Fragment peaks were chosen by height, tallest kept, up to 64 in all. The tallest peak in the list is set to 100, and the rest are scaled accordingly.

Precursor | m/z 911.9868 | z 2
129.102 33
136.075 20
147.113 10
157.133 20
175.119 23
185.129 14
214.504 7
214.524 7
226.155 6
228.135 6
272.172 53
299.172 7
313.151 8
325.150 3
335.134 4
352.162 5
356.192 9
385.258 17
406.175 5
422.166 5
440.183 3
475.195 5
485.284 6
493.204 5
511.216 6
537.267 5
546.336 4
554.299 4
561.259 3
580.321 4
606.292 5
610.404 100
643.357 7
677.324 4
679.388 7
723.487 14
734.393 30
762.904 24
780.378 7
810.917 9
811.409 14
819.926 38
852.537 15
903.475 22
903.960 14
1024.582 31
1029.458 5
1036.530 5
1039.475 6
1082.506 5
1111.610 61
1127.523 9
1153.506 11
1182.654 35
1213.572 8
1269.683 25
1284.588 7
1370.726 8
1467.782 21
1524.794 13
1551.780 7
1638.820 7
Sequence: AINGPTSASGDEIPKLPR
How sure: 99%
Modifications: none; Elemental formula: C78H131N23O27; Bond coverage: 14 of 17; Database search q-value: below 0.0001; Protein: RNA-binding protein FXR1 (Fxr1, Q61584); Organism: Mus musculus
Ion assignments:
a2: 157.133
y1: 175.119
b2: 185.129
int(PK): 226.155
int(IN): 228.135
y2: 272.172
b3: 299.172
b4: 356.192
y3: 385.258
b6-NH3: 537.267
b6: 554.299
y5: 610.404
y6: 723.487
y14++: 734.393
y15++: 762.904
y16-H2O++: 810.917
y16-NH3++: 811.409
y16++: 819.926
y7: 852.537
parent-NH3++: 903.475
y9: 1024.582
y10: 1111.610
y11: 1182.654
b13: 1213.572
y12: 1269.683
y13: 1370.726
y14: 1467.782
y15: 1524.794

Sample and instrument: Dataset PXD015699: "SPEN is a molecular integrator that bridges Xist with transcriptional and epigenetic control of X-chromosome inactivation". The sample material stems from Mus musculus. Sample details: material: nuclear extract; extract: GFP-trap immunoprecipitate. Enzymatic digestion was performed using trypsin. For these measurements the instrument was Q Exactive HF-X and fragmentation was done by HCD.